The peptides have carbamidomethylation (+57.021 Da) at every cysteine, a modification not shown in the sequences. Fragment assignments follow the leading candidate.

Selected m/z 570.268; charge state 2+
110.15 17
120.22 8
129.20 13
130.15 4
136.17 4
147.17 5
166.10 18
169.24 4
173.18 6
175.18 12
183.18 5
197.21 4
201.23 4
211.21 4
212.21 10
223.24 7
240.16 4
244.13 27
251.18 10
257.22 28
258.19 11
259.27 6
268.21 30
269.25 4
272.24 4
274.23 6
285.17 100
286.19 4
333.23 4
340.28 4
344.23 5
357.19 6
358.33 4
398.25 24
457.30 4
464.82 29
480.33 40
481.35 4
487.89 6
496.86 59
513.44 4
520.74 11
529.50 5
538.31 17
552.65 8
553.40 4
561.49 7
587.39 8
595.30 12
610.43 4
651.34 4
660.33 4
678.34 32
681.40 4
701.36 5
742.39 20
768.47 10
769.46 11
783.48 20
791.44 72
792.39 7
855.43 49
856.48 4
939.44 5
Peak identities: {"imm. H": 110.15, "y_1": 175.18, "a_2": 257.22, "b_2": 285.17, "y_3": 333.23, "b_3": 398.25, "y_4": 480.33, "y_4 M+1": 481.35, "y_8^2+": 496.86, "y_5": 595.30, "b_5": 660.33, "y_6": 742.39, "y_7": 855.43, "y_7 M+1": 856.48}
Best candidate: FHLM[Oxidation]DFGTR - 0.99
PTMs: oxidation on M4; Elemental formula: C51H74N14O14S; Explained intensity: 43%; Backbone bonds with an ion: 7 of 8

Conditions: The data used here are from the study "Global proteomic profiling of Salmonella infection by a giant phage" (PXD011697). Conditions of this sample: organism: Salmonella enterica serovar Typhimurium; material: cells; medium: M9CA medium with glucose. The enzyme used for digestion was trypsin. The experiment used Orbitrap Fusion Lumos as its mass spectrometer. Fragment tolerance: 0.5 m/z.